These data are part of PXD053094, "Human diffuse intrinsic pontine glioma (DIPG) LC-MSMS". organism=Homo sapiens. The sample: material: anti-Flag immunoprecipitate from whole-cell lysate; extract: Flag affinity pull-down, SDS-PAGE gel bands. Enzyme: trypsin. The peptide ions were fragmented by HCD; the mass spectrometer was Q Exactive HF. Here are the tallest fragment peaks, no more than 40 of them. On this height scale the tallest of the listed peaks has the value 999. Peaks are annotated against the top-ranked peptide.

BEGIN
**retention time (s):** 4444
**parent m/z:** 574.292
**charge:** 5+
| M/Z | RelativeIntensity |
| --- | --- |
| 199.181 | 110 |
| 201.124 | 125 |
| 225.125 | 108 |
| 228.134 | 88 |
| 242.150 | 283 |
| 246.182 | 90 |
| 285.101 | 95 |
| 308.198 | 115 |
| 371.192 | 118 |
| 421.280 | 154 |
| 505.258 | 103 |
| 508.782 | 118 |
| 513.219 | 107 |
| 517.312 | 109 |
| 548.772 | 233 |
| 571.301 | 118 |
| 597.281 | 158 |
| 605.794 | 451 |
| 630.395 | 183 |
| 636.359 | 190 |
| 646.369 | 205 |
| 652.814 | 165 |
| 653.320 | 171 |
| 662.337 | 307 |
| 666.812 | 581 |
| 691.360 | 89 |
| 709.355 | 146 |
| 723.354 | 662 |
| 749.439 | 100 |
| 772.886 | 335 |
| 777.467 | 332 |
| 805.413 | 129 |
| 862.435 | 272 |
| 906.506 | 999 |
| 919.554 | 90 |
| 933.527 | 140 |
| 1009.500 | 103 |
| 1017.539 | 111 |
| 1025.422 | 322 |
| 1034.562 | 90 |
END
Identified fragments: 723.354 b12^2; 666.812 b11^2; 605.794 y11^2; 772.886 b13^2; 1025.422 b8; 662.337 y12^2; 862.435 y8; 548.772 y10^2; 653.320 y12-H2O^2; 597.281 y11-NH3^2; 421.280 internal-PPLL; 805.413 y7; 571.301 y5; 308.198 internal-PPL; 1017.539 y19-NH3^2; 513.219 b8^2; 1009.500 y9; 505.258 y9^2; 285.101 b2; 246.182 y2; 228.134 internal-LN
Candidate peptides:
#1 M[Oxidation]HEQQFAHPPLLVLNSFGPHGMHVK (secure)
Mods: oxidation on M1
Monoisotopic mass: 2866.4159 Da
Cleavages seen: 12 of 24
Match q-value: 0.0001
Taxon: Homo sapiens
Precursor neutral mass: 2866.424 Da